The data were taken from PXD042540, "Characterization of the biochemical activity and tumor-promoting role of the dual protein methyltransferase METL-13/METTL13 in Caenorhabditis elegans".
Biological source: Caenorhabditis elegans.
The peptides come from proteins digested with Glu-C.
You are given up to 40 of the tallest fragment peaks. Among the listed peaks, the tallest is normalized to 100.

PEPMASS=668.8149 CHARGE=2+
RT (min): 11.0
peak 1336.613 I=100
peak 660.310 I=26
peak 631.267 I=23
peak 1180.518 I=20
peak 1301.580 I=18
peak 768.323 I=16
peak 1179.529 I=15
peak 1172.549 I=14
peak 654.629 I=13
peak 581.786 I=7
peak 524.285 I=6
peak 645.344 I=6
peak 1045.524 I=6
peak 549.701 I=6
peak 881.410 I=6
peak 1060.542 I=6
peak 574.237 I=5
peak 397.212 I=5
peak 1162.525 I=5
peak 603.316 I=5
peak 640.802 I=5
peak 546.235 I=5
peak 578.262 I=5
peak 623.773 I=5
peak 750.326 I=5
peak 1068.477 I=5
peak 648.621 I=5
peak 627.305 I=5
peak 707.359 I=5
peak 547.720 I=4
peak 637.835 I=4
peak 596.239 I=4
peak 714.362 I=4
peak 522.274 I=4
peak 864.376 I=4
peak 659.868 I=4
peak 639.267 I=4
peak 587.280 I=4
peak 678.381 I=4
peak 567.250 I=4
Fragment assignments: 631.27 y6, 768.32 y7, 881.41 y8, 1180.52 y11, 1045.52 b10, 750.33 y7-H2O, 864.38 y8-NH3, 1162.53 y11-H2O, 1172.55 b12-NH3, 660.31 prec-NH3^2, 1336.61 prec
Proposed peptides: {"GVANNIHPQNGSE": 0.90}
PTMs: none
Monoisotopic mass: 1335.6167 Da
Precursor mass error: -1.1 ppm
Share of listed intensity explained: 57%
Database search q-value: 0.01
Species: Caenorhabditis elegans